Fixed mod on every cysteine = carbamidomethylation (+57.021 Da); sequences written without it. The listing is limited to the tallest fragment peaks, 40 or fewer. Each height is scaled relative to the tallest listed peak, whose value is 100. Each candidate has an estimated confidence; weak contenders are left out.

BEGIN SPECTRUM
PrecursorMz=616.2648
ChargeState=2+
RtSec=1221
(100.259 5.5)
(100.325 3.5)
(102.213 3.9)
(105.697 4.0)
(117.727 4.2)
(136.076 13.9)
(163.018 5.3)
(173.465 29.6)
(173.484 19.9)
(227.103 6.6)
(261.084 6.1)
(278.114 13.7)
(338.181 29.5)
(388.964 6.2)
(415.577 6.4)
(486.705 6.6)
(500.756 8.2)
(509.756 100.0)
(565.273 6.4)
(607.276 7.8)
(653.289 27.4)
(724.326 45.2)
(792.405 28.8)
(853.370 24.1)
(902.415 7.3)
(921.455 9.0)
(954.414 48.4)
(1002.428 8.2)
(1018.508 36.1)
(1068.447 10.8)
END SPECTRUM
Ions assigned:
ion	m/z
y8	954.414
y6	724.326
y2	338.181
y5	653.289
y7	853.370
immonium Y	136.076
b2	278.114
b2-NH3	261.084
Shortlist:
1. YNTEAAEDYR: 99%
PTMs: none
Calculated monoisotopic mass: 1230.5153 Da
Precursor error: -0.2 ppm
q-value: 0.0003
Source protein: GTPase activating protein (SJAG_03268, B6K3S7)
Species: Schizosaccharomyces japonicus
Measured neutral mass: 1230.515 Da
Residues the ladder does not order: Y1-N2, A6-D8, Y9-R10

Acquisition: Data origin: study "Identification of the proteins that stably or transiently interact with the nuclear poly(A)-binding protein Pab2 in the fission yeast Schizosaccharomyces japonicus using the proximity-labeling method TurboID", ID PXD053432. Species: Schizosaccharomyces japonicus. Sample details: material: vegetative cells; genotype: Pab2-TurboID fusion; treatment: bait: Pab2-TurboID proximity labeling; extract: streptavidin enrichment of biotinylated proteins. The digestion used trypsin. The peptide ions were fragmented by HCD; the mass spectrometer was Orbitrap Fusion.